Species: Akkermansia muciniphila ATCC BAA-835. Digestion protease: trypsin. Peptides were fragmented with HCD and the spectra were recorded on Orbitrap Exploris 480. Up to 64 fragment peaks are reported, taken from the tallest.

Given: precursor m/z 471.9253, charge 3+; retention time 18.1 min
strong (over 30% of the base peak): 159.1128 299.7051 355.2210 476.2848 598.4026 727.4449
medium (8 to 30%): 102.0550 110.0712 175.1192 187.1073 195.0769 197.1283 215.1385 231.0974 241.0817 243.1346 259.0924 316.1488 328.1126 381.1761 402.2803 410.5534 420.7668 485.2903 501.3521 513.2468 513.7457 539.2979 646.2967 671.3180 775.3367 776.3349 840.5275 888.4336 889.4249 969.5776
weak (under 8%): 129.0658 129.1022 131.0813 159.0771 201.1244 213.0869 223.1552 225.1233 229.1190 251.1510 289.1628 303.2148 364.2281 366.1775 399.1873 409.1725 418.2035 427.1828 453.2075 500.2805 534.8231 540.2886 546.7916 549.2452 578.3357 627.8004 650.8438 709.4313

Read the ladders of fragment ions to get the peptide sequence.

With a charge of 3+, the precursor at m/z 471.9253 amounts to 1412.754 Da as a neutral molecule.

With water plus a proton (19.018) as the starting point, the y ladder from the C-terminus reads:
y1 175.1192: +156.1014 = R
y2 303.2148: +128.0956 = K
y3 402.2803: +99.0655 = V
y4 501.3521: +99.0718 = V
y5 598.4026: +97.0505 = P
y6 727.4449: +129.0423 = E
y7 840.5275: +113.0826 = L/I
y8 969.5776: +129.0501 = E
Spacing between the final y ion and MH+: 444.18 = a stretch of undetermined residues

These steps get as far as [444.18 Da]ELEPVVKR, leaving the gaps open. Any L could be I.

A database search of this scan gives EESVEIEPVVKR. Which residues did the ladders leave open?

- EESV: calculated 444.186, observed 444.18
Calculated mass 1412.751 Da; observed 1412.754 Da.

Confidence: 99%
Assigned peaks: a1 (102.0550); int SV-28 (159.1128); y1 (175.1192); int SV (187.1073); int PV (197.1283); int VE-28 (201.1244); int EI-28 (215.1385); int EI-18 (225.1233); int VE (229.1190); a2 (231.0974); b2-18 (241.0817); int EI (243.1346); b2 (259.0924); y5^2 (299.7051); y2 (303.2148); int ESV (316.1488); b3-18 (328.1126); y6-18^2 (355.2210); y6^2 (364.2281); y3 (402.2803); y7^2 (420.7668); b4-18 (427.1828); y8-18^2 (476.2848); y8^2 (485.2903); y4 (501.3521); y9^2 (534.8231); y10^2 (578.3357); y5 (598.4026); y6-18 (709.4313); y6 (727.4449); y7 (840.5275); y8 (969.5776)
Likely also present: ASDIHIEPMENR (3+), giving b2 (159.0771); y2 (289.1628); y3 (418.2035); y4 (549.2452); y5 (646.2967); y6 (775.3367)